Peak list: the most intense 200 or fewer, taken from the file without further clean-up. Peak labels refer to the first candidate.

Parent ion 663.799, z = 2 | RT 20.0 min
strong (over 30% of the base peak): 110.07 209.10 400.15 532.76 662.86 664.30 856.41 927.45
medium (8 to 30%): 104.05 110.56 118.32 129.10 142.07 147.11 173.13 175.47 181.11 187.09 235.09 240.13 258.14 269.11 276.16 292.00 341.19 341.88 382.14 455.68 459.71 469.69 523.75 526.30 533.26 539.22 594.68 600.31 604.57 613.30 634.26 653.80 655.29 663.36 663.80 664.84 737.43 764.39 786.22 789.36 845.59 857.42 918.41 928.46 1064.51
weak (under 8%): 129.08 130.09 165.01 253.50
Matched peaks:
mz,ion
147.11,y1 +K
276.16,y2 +E
526.30,y4 +HL
856.41,y7 +SQD
927.45,y8 +A
1064.51,y9 +H
532.76,y9^2+
400.15,b3 +MMH
469.69,b8^2+
129.10,y1-H2O
130.09,y1-NH3
258.14,y2-H2O
523.75,y9-H2O^2+
382.14,b3-H2O
235.09,a2
655.29,precursor-NH3^2+
663.80,precursor^2+
181.11,int. HA-CO
209.10,int. HA
269.11,int. MH
104.05,imm M
110.07,imm H
533.26,y9^2+ isotope
857.42,y7 isotope
928.46,y8 isotope
What it could be:
* MMHASQDHLEK [very strong, 99%]
Modifications: none
Bonds covered: 7 of 10
From protein: Nucleoside diphosphate kinase (LOC115571334, A0A671VSM6)
Order not shown by the fragments: S5-D7

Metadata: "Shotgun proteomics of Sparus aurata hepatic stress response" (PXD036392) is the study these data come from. Taxon: Sparus aurata. Experimental condition: material: liver; trial: net handling; time: 45 days. Peptides were generated by digestion with trypsin. For these measurements the instrument was Q Exactive.